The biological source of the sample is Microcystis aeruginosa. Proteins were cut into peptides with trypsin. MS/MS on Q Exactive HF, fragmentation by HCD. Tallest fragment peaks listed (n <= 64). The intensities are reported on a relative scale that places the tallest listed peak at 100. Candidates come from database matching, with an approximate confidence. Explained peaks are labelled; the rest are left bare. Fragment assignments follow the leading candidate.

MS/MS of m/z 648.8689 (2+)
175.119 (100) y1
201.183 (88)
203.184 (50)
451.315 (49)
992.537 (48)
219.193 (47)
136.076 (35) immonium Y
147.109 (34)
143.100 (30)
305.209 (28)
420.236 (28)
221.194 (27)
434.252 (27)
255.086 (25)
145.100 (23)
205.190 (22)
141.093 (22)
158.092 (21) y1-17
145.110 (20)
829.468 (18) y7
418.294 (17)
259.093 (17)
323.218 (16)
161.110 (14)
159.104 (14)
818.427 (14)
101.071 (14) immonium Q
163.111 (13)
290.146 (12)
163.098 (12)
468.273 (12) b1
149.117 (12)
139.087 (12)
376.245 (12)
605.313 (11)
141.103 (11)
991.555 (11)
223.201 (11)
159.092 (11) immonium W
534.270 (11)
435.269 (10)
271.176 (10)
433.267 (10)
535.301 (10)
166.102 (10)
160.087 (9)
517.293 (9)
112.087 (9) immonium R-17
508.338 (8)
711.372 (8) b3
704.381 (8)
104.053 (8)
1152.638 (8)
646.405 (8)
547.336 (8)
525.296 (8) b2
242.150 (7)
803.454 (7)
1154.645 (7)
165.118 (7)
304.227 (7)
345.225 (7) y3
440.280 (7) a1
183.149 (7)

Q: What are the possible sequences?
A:
1. [+304.2054]-YGWLQVAR | firm

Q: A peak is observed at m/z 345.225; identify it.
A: At m/z 345.225: y3, corresponding to the last 3 residues (VAR), charge 1+.

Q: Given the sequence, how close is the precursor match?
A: The calculated m/z is 648.8719, so the error is -4.7 ppm.